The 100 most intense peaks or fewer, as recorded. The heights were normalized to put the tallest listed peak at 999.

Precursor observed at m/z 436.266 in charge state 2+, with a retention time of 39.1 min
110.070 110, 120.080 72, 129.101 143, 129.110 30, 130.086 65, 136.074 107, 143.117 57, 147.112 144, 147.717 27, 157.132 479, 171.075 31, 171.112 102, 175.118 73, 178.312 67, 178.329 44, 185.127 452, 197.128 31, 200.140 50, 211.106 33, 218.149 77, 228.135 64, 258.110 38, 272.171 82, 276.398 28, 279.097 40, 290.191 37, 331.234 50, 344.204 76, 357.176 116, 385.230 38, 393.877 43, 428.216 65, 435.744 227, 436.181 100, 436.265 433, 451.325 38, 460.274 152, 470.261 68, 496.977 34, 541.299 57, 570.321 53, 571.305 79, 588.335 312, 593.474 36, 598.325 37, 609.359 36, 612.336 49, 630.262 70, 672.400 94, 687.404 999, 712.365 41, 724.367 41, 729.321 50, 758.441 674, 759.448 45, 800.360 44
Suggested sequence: LAVQEIAK
Certainty: near certain
Chemical formula: C39H70N10O12; Intensity explained: 73%; Backbone bonds with an ion: 7 of 7; Neutral mass: 870.517 Da
Fragment annotation:
129.10: y1-H2O
130.09: y1-NH3
143.12: AV-CO internal
147.11: y1
157.13: a2
171.11: AV internal
185.13: b2
200.14: y2-H2O
218.15: y2
228.14: VQ internal
258.11: QE internal
331.23: y3
344.20: y6^2+
357.18: VQE internal
428.22: AVQE internal
436.27: precursor^2+
460.27: y4
470.26: VQEI internal
541.30: b5
570.32: y5-H2O
571.31: y5-NH3
588.34: y5
687.40: y6
758.44: y7
759.45: y7 iso1

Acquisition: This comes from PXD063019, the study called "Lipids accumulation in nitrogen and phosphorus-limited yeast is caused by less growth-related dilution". Species in the dataset: Yarrowia lipolytica and Rhodotorula toruloides. Recorded for this sample: strain: IFO0880; material: cells; method: label-free data-dependent acquisition, Orbitrap Fusion Lumos. The proteins underwent trypsin digestion. Fragmentation was done with HCD.